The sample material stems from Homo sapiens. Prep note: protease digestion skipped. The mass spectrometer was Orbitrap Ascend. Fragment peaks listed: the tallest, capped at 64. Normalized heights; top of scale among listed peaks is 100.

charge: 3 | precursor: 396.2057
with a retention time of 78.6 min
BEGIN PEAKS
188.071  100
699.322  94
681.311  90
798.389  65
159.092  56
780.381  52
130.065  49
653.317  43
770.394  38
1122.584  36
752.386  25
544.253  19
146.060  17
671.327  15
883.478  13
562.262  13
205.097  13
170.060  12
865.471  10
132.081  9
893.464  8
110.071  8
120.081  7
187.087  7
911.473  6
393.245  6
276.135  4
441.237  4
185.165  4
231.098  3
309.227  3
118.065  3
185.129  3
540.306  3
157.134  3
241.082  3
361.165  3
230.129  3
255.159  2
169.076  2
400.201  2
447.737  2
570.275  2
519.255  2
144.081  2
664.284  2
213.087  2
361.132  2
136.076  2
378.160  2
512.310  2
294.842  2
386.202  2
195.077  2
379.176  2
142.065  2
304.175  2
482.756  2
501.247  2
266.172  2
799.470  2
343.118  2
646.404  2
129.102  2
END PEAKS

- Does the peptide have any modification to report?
  Negative.

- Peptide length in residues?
  Length: 9 residues.

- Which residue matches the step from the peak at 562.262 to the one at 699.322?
  Gap: 137.060 | Match: histidine (H) | Residue mass: 137.059

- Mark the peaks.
  y1+ +W = 205.097; y2+ +A = 276.135; b4+ = 562.262; b5+ +H = 699.322; b6+ +V = 798.389; b7+ +I = 911.473; y1-H2O+ = 187.087; b2-H2O+ = 241.082; b4-H2O+ = 544.253; b5-H2O+ = 681.311; b6-H2O+ = 780.381; b7-H2O+ = 893.464; b8-H2O++ = 482.756; a2+ = 231.098; a5+ = 671.327; a6+ = 770.394; a7+ = 883.478; int IA-CO = 157.134; int IA = 185.129; int FR = 304.175; int FRH = 441.237; int FRHV = 540.306; int EFRH = 570.275; Imm-H = 110.071; Imm-F = 120.081; Imm-W = 159.092

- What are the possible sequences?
  1. EEFRHVIAW, 0.99

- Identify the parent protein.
  ETS translocation variant 3-like protein (ETV3L, Q6ZN32), residues 52 to 60 (shared; other genes: 1).